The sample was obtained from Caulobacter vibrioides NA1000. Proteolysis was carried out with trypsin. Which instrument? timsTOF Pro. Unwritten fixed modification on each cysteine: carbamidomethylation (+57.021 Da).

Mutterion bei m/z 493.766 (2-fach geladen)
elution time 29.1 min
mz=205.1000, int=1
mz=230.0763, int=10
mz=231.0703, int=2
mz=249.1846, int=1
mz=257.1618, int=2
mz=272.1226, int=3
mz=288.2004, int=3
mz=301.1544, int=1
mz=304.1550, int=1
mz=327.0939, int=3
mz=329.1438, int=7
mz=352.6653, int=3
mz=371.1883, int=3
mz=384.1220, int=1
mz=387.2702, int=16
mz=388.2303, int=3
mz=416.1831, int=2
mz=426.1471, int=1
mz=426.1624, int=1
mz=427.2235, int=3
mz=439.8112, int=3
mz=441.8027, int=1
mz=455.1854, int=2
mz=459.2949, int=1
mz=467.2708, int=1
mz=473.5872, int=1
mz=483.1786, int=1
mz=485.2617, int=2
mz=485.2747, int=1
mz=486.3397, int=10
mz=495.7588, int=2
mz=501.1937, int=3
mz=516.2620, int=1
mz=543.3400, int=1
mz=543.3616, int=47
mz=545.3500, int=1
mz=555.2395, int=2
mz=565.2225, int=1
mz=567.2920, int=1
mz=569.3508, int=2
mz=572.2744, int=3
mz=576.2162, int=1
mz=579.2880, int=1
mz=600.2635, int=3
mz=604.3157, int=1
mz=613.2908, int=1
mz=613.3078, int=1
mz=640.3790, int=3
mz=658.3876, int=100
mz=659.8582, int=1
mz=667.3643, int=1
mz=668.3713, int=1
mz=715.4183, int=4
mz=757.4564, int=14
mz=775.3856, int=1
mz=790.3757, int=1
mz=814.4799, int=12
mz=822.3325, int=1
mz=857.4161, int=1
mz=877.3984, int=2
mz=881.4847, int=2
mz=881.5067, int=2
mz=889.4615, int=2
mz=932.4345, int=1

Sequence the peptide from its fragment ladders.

The precursor has m/z 493.766 and charge 2+, which gives a neutral mass of 985.517 Da.

y ions: C-terminus first, starting mass water plus a proton (19.018):
y2 288.2004: +269.1826 = maybe L/I + R; order not shown
y3 387.2702: +99.0698 = V
y4 486.3397: +99.0695 = V
y5 543.3616: +57.0219 = G
y6 658.3876: +115.0260 = D
y7 757.4564: +99.0688 = V
y8 814.4799: +57.0235 = G
How far from the last y ion to MH+? 172.04 = maybe D + G; order not shown

b series, read from the N-terminus, starting from a proton (1.007):
b(n) 230.0763: +229.0690 = maybe D + N; order not shown
b(n) 329.1438: +99.0675 = V
b(n) 501.1937: +172.0499 = maybe D + G; order not shown
b(n) 600.2635: +99.0698 = V
End of the b ladder to MH+ - H2O: 368.25 = a gap (residues unknown)

These steps get as far as <gap 172.04>GVDGVV<gap 269.1826>, leaving the gaps open.

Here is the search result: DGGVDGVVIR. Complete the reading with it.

172.04 Da is DG, whose residues add up to 172.048.
269.1826 Da is IR, whose residues add up to 269.185.
Total: 985.519 Da calculated, 985.517 Da from the precursor.

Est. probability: 0.99
Marked peaks: 230.0763 = b3, 272.1226 = internal GVD, 288.2004 = y2, 329.1438 = b4, 387.2702 = y3, 426.1624 = b5-H2O, 483.1786 = b6-H2O, 485.2617 = parent-NH3^2, 486.3397 = y4, 501.1937 = b6, 543.3616 = y5, 600.2635 = b7, 640.3790 = y6-H2O, 658.3876 = y6, 757.4564 = y7, 814.4799 = y8